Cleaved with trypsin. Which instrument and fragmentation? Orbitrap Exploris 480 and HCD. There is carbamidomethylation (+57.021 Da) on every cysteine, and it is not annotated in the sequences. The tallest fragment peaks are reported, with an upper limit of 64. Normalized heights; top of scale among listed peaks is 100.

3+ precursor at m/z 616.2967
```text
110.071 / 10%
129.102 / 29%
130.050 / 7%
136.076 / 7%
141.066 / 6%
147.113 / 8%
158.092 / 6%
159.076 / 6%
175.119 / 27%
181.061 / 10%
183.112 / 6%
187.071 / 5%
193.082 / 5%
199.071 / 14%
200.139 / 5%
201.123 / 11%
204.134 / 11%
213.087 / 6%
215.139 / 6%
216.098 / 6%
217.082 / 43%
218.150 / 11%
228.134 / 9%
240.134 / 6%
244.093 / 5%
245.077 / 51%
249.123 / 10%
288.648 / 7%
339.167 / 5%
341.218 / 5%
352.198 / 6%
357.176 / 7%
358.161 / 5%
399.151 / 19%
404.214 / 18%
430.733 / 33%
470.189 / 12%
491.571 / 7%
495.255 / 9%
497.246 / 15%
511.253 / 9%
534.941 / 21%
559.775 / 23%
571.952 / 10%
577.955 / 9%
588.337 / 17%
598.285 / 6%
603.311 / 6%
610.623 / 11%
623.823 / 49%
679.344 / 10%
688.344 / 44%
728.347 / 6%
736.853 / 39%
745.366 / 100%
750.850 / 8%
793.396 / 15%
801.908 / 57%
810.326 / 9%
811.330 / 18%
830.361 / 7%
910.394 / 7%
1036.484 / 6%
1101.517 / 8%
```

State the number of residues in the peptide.
The peptide has 15 residues.

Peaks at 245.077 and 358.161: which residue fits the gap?
gap=113.084; residue=leucine or isoleucine (L/I); residue mass=113.084

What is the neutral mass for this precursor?
1845.868 Da, the result of (m/z minus 1.00728) times 3.

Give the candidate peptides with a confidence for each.
- DELNEKEETREEAVR (very strong, 99%)

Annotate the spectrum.
y_1 +R: 175.12
y_5: 603.31
y_7++ +TR: 430.73
y_8++ +E: 495.26
y_9++ +E: 559.78
y_10++ +K: 623.82
y_11++ +E: 688.34
y_12++ +N: 745.37
y_12+++: 497.25
y_13++ +L: 801.91
y_13+++: 534.94
y_14+++ +E: 577.96
b_2 +DE: 245.08
b_3 +L: 358.16
y_1-NH3: 158.09
y_9-NH3: 1101.52
y_11-H2O++: 679.34
y_12-NH3++: 736.85
y_13-NH3++: 793.40
a_2: 217.08
precursor-NH3+++: 610.62
int LN-CO: 200.14
int NE-CO: 216.10
int LN: 228.13
int NE: 244.09
int ELN-H2O: 339.17
int ELN: 357.18